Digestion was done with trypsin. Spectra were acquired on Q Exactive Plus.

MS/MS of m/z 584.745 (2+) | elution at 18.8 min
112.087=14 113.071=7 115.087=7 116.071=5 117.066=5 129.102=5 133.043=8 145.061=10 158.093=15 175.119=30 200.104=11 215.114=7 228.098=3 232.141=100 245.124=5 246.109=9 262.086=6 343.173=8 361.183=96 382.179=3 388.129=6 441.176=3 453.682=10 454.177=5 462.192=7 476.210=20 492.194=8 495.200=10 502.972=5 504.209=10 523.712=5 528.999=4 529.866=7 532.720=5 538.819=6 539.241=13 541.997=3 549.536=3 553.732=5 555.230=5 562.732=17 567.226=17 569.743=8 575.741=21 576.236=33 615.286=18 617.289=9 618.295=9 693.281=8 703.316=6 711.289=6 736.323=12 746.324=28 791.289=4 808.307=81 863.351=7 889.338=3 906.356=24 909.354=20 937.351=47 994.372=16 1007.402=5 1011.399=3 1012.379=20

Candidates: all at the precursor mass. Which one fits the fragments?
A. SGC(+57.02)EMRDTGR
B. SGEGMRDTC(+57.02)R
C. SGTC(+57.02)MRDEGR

C fits best. The b and y ion matches total 5 for A, 3 for B and 12 for C.

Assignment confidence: 99%
Assignments: 112.087 -> Imm-R-NH3, 117.066 -> a2+, 133.043 -> Imm-C(cam), 145.061 -> b2+, 158.093 -> y1-NH3+, 175.119 -> y1+, 215.114 -> y2-NH3+, 228.098 -> b3-H2O+, 232.141 -> y2+, 246.109 -> b3+, 262.086 -> int TC(+57.02), 343.173 -> y3-H2O+, 361.183 -> y3+, 382.179 -> y6++, 388.129 -> b4-H2O+, 453.682 -> y7-NH3++, 462.192 -> y7++, 476.210 -> y4+, 504.209 -> y8-NH3++, 532.720 -> y9-NH3++, 575.741 -> precursor-H2O++, 576.236 -> precursor-NH3++, 615.286 -> y5-NH3+, 693.281 -> b6+, 746.324 -> y6-NH3+, 791.289 -> b7-NH3+, 808.307 -> b7+, 906.356 -> y7-NH3+, 909.354 -> a8+, 937.351 -> b8+, 994.372 -> b9+, 1007.402 -> y8-NH3+